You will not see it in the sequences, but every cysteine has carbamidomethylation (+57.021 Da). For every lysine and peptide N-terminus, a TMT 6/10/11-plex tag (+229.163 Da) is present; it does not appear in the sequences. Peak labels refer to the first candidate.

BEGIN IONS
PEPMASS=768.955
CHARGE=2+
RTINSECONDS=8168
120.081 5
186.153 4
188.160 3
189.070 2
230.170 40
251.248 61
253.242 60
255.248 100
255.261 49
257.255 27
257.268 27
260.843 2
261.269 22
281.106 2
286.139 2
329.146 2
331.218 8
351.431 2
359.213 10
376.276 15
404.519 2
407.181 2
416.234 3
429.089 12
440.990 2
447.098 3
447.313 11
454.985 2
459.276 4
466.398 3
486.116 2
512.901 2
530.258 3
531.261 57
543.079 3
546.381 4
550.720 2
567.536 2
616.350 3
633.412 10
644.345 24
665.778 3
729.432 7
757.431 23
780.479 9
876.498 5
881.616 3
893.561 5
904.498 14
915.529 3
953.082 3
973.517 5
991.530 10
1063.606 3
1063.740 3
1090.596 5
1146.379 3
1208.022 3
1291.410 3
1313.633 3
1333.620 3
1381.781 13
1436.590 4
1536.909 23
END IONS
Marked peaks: y1 +K at 376.28; y2 +A at 447.31; y3 +V at 546.38; y4 +S at 633.41; y5 +F at 780.48; y6 +L at 893.56; b1 +E at 359.21; b2 +G at 416.23; b3 +D at 531.26; b4 +L at 644.35; b5 +L at 757.43; b6 +F at 904.50; b7 +S at 991.53; b8 +V at 1090.60; b7-H2O at 973.52; a1 at 331.22; a4 at 616.35; a5 at 729.43; a6 at 876.50; precursor at 1536.91; internal GDL at 286.14; imm F at 120.08; intact tag at 230.17
Likeliest peptide: EGDLLFSVAK
Chance of being right: 0.99
Share of listed intensity explained: 39%
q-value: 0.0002
From protein: Eukaryotic translation initiation factor 3 subunit I (EIF3I, A0A3Q2D960)
Protein's organism: Cyprinodon variegatus
Measured neutral mass: 1535.895 Da
Residues the ladder does not order: none

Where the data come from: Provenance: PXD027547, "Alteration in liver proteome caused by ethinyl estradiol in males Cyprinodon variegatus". Origin (species): Cyprinodon variegatus. Recorded for this sample: run type: fraction series; material: liver; sex: male; TMT mix: 5 ethinyl estradiol 100 ng/L pools and 5 solvent control (DMSO) pools; time: 7 days exposure. The proteins were cleaved with trypsin. Instrument of acquisition: LTQ Orbitrap Elite.